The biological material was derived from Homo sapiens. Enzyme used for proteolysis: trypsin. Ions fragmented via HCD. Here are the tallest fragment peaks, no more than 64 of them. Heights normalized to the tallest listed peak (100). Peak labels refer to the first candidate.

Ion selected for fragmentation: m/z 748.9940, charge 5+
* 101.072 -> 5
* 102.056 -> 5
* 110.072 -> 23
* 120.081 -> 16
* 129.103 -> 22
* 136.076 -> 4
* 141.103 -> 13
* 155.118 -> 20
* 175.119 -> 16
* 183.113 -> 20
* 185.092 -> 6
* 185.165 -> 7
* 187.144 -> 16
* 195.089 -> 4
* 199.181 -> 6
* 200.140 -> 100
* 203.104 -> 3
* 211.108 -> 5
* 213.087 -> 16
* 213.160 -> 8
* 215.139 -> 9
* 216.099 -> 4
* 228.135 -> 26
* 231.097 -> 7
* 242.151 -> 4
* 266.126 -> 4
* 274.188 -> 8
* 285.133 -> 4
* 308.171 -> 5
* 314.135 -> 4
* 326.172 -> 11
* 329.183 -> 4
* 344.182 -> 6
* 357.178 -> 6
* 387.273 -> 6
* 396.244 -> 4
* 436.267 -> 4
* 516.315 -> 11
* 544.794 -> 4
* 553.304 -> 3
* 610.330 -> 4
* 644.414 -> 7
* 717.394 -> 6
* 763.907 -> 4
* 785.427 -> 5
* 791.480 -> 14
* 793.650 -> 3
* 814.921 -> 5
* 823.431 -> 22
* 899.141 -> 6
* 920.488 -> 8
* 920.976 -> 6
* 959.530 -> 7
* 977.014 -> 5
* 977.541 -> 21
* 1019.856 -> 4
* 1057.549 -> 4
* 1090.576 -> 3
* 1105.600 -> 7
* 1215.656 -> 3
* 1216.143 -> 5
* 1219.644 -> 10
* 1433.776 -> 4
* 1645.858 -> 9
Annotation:
175.119	y(1)
274.188	y(2)
387.273	y(3)
516.315	y(4)
644.414	y(5)
791.480	y(6)
396.244	y(6)^2
977.541	y(8)
1105.600	y(9)
553.304	y(9)^2
1219.644	y(10)
610.330	y(10)^2
1433.776	y(12)
717.394	y(12)^2
1645.858	y(14)
823.431	y(14)^2
977.014	y(17)^2
1215.656	y(21)^2
899.141	y(23)^3
1019.856	y(26)^3
1057.549	y(27)^3
228.135	b(2)
357.178	b(3)
959.530	y(8)-H2O
544.794	y(9)-NH3^2
814.921	y(14)-NH3^2
211.108	b(2)-NH3
200.140	a(2)
329.183	a(3)
185.092	internal PD-CO
185.165	internal LV-CO
187.144	internal TI-CO
195.089	internal GH
203.104	internal ET-CO
213.087	internal PD
213.160	internal LV
215.139	internal TI
216.099	internal NT
231.097	internal ET
266.126	internal HQ
285.133	internal FH
308.171	internal LGH
314.135	internal PDT
326.172	internal IET-H2O
344.182	internal IET
436.267	internal KLGH
101.072	Imm-Q
102.056	Imm-E
110.072	Imm-H
120.081	Imm-F
136.076	Imm-Y
Possible identities:
1. NIETIINTFHQYSVKLGHPDTLNQGEFKELVR	very strong
PTMs: none | Precursor error: +0.4 ppm | Matched intensity: 81% | Bond coverage: 18 of 31 | From protein: Protein S100-A9 (S100A9, P06702) | Position in protein: 11-42 | Protein's organism: Homo sapiens